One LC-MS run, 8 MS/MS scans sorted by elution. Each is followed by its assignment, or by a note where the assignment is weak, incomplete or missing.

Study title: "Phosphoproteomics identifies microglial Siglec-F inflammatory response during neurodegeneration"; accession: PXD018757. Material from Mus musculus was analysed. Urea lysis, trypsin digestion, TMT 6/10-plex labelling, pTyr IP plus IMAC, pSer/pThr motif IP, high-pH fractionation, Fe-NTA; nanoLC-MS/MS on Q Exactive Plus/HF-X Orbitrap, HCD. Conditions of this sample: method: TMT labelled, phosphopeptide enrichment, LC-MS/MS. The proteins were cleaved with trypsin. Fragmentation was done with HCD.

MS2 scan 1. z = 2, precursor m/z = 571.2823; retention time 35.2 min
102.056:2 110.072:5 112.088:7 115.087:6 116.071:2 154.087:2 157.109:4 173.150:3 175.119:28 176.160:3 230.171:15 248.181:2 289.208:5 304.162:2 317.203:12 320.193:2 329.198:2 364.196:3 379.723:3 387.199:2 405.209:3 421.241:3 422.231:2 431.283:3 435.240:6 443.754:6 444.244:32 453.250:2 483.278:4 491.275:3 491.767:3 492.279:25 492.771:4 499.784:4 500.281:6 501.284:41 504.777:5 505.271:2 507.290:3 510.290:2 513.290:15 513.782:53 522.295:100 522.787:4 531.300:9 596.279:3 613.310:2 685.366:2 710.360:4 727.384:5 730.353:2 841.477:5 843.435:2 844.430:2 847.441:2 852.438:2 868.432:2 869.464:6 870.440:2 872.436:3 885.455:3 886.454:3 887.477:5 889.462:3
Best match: (tmt)-SPS(ph)RTER, 60%; alternatively (tmt)-SPSRT(ph)ER, 10%
Localization is not certain.
Precursor neutral mass: 1140.550 Da
Peak annotations under the best match:
102.056 2 immonium E
110.072 5 none
112.088 7 immonium R-17
115.087 6 none
116.071 2 none
154.087 2 none
157.109 4 y1-18
173.150 3 none
175.119 28 y1
176.160 3 none
230.171 15 intact tag
248.181 2 none
289.208 5 a1
304.162 2 y2
317.203 12 b1
320.193 2 b4-98^2
329.198 2 none
364.196 3 y6-98^2
379.723 3 none
387.199 2 y3-18
405.209 3 y3
421.241 3 none
422.231 2 none
431.283 3 none
435.240 6 b6-98^2
443.754 6 none
444.244 32 none
453.250 2 none
483.278 4 b3-98
491.275 3 none
491.767 3 none
492.279 25 none
492.771 4 none
499.784 4 none
500.281 6 none
501.284 41 none
504.777 5 none
505.271 2 none
507.290 3 none
510.290 2 none
513.290 15 none
513.782 53 none
522.295 100 precursor-98^2
522.787 4 none
531.300 9 none
596.279 3 none
613.310 2 none
685.366 2 none
710.360 4 none
727.384 5 y6-98
730.353 2 none
841.477 5 none
843.435 2 none
844.430 2 none
847.441 2 none
852.438 2 none
868.432 2 none
869.464 6 b6-98
870.440 2 none
872.436 3 none
885.455 3 none
886.454 3 none
887.477 5 none
889.462 3 none

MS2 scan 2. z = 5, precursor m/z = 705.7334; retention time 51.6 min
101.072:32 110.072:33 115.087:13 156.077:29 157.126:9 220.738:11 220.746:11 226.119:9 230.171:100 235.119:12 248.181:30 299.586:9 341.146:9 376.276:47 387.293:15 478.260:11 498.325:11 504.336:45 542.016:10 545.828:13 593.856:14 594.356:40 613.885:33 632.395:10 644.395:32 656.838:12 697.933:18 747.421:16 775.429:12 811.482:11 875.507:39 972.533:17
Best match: not identified
Precursor neutral mass: 3523.631 Da

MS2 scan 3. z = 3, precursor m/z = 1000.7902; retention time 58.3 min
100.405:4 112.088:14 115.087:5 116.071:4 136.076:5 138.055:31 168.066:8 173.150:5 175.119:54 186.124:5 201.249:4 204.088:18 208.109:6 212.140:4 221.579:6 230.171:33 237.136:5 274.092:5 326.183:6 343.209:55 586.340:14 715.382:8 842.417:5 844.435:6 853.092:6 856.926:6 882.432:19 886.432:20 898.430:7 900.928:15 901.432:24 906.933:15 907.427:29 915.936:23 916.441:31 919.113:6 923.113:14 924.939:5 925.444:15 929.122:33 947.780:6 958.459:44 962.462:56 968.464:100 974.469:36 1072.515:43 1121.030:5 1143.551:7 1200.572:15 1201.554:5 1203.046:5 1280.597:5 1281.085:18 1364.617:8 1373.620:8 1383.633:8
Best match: unidentified
Precursor neutral mass: 2999.349 Da

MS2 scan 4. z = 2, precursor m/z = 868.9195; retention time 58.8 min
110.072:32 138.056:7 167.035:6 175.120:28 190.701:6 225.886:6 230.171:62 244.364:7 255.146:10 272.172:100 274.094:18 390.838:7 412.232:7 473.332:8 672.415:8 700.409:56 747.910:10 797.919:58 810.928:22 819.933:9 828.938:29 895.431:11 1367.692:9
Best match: unidentified
Precursor neutral mass: 1735.824 Da

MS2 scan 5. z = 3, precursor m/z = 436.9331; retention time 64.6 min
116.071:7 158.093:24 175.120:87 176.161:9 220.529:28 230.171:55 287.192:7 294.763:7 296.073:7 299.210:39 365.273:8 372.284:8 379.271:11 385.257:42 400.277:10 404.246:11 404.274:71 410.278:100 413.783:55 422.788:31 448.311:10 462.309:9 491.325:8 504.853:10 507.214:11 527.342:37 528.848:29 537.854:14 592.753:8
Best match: (tmt)-GIK(tmt)S(ph)PLR, 90%
Intensity explained: 50%; Taxon: Mus musculus; Precursor neutral mass: 1307.777 Da
Peak annotations:
116.071 7 none
158.093 24 y1-17
175.120 87 y1
176.161 9 none
220.529 28 none
230.171 55 intact tag
287.192 7 b1
294.763 7 none
296.073 7 none
299.210 39 none
365.273 8 none
372.284 8 a2
379.271 11 b3^2
385.257 42 y3
400.277 10 b2
404.246 11 none
404.274 71 precursor-98^3
410.278 100 none
413.783 55 b4-98^2
422.788 31 none
448.311 10 none
462.309 9 b5-98^2
491.325 8 none
504.853 10 none
507.214 11 none
527.342 37 none
528.848 29 none
537.854 14 none
592.753 8 none

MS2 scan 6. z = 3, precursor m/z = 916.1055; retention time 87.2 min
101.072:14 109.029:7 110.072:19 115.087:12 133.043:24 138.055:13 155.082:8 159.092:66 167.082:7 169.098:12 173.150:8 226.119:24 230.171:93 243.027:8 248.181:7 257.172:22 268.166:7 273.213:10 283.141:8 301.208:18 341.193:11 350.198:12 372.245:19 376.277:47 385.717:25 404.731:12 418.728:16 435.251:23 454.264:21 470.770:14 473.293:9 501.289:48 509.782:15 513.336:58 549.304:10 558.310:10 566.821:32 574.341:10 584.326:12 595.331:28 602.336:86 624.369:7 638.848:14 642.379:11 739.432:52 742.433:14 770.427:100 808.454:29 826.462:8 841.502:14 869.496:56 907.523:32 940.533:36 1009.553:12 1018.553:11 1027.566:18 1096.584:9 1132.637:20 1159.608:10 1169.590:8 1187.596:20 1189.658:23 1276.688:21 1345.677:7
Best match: no reliable match
Precursor neutral mass: 2745.295 Da

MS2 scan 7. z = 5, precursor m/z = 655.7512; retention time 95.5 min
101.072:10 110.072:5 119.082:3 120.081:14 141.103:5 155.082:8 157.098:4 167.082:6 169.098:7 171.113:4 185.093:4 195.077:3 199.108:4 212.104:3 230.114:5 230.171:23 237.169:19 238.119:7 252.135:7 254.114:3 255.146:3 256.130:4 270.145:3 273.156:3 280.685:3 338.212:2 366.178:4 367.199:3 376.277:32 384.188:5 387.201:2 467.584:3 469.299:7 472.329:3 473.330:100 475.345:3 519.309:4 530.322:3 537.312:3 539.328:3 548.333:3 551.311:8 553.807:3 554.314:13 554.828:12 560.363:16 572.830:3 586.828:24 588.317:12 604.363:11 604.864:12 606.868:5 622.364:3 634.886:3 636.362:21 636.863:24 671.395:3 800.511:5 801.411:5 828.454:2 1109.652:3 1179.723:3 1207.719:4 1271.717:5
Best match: (tmt)-ESSEALDAAAALSVAEC(cam)VERMAPTLPK(tmt), 50%
Precursor neutral mass: 3273.720 Da
Peak annotations:
101.072 10 none
110.072 5 none
119.082 3 none
120.081 14 none
141.103 5 none
155.082 8 none
157.098 4 none
167.082 6 none
169.098 7 none
171.113 4 none
185.093 4 none
195.077 3 none
199.108 4 none
212.104 3 none
230.114 5 none
230.171 23 intact tag
237.169 19 y2^2
238.119 7 none
252.135 7 internal-APT-18
254.114 3 none
255.146 3 none
256.130 4 none
270.145 3 internal-APT
273.156 3 none
280.685 3 none
338.212 2 none
366.178 4 none
367.199 3 none
376.277 32 y1
384.188 5 none
387.201 2 none
467.584 3 none
469.299 7 none
472.329 3 none
473.330 100 y2
475.345 3 none
519.309 4 none
530.322 3 none
537.312 3 none
539.328 3 none
548.333 3 none
551.311 8 none
553.807 3 none
554.314 13 none
554.828 12 none
560.363 16 none
572.830 3 none
586.828 24 none
588.317 12 none
604.363 11 none
604.864 12 none
606.868 5 none
622.364 3 none
634.886 3 none
636.362 21 none
636.863 24 none
671.395 3 none
800.511 5 none
801.411 5 none
828.454 2 none
1109.652 3 none
1179.723 3 none
1207.719 4 none
1271.717 5 none

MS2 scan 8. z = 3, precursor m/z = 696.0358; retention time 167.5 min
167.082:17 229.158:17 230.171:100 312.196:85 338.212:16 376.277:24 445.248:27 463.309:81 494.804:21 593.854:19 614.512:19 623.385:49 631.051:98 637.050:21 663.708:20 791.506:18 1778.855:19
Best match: none found
Precursor neutral mass: 2085.086 Da